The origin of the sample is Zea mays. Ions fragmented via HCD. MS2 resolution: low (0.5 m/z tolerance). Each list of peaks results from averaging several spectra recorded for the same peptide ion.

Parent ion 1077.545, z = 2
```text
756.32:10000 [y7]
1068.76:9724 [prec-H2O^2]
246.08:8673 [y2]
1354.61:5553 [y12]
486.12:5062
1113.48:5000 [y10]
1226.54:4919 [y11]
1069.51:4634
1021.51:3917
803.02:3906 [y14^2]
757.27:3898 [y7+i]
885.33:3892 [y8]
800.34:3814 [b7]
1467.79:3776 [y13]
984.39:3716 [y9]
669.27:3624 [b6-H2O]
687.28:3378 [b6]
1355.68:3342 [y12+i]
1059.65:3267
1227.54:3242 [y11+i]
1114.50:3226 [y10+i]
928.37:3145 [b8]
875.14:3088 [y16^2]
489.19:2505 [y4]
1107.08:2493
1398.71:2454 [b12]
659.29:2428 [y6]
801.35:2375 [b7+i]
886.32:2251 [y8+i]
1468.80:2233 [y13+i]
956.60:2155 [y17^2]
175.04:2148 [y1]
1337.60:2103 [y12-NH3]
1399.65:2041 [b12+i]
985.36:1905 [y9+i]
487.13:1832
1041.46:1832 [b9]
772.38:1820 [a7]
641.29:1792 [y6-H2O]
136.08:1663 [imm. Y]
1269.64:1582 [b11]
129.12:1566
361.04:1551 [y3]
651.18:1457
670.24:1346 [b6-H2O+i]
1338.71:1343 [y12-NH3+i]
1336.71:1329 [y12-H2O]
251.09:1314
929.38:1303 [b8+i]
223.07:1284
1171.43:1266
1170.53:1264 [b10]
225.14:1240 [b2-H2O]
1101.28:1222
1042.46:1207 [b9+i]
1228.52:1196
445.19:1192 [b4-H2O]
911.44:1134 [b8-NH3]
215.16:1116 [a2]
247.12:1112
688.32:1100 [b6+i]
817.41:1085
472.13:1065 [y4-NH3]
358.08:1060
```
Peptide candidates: {"ELYGSHLQLEVEPAVQDAR": "99%"}
Elemental formula: C94H148N26O32
Theoretical neutral mass: 2153.0753 Da
Bonds covered: 15 of 18